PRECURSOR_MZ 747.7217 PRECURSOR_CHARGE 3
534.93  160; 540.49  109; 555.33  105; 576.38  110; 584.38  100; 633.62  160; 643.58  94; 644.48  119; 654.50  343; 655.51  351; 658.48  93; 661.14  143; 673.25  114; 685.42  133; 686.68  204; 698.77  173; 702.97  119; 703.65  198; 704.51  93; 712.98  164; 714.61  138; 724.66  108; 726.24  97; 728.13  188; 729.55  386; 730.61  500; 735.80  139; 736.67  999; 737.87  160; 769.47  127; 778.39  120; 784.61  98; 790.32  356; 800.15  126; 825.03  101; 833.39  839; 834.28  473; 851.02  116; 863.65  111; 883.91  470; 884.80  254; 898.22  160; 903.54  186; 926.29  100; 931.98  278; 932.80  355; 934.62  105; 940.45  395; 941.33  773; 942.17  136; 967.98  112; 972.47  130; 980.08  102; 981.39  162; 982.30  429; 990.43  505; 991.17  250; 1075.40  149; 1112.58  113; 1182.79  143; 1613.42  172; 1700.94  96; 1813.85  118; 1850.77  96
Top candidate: FDVNTSAVQVLIEHIGN[Deamidated]LDR [possible, 40%]; else FDVNTSAVQ[Deamidated]VLIEHIGNLDR [unlikely, 10%]
The fragments leave the site open.
Explained peaks (first sequence):
m/z 644.48: b12++
m/z 698.77: y19+++
m/z 833.39: y15++
m/z 883.91: y16++
m/z 940.45: y17++
m/z 990.43: y18++

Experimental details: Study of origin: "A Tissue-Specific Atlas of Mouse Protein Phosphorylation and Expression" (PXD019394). The sample was obtained from Mus musculus. The sample: run type: fraction series; material: brain; extract: whole proteome, in-gel tryptic digest; fraction: 3. Enzyme: trypsin. Which instrument and fragmentation? LTQ Orbitrap and CID. Fragments were measured at unit resolution, so match them within 0.5 m/z.